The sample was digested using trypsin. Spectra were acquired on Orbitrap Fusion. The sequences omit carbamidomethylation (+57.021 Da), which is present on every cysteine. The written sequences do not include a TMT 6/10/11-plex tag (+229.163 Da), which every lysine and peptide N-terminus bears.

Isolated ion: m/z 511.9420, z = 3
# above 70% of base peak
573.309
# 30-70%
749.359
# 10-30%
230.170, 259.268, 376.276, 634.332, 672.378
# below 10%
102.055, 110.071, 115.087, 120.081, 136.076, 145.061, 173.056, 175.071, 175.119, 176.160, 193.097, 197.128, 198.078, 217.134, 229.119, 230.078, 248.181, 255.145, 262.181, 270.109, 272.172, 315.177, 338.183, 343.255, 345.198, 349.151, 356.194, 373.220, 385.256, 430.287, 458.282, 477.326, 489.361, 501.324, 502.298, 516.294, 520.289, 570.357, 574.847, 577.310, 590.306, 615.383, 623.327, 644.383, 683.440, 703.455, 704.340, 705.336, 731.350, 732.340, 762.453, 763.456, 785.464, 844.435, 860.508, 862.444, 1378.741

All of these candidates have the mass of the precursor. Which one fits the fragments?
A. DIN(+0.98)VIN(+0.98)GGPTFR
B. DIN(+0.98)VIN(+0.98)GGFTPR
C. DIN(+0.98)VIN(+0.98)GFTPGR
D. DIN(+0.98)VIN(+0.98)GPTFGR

Answer B: DIN(+0.98)VIN(+0.98)GGFTPR. Matched ions (b and y): 11 for A, 13 for B, 10 for C and 10 for D.

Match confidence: 99%
Explained peaks: b3 573.309; y7 749.359; b4 672.378; y6 634.332; intact tag 230.170; y2-NH3 255.145; b1 345.198; y1 175.119; F immonium 120.081; y5 577.310; a4 644.383; b2 458.282; y2 272.172; y3 373.220; y4 520.289; y7-H2O 731.350; a2 430.287; y8 862.444; internal N(+0.98)G 173.056; y3-NH3 356.194; b5 785.464; internal N(+0.98)GG 230.078; internal N(+0.98)G-CO 145.061; internal IN(+0.98) 229.119; y8-H2O 844.435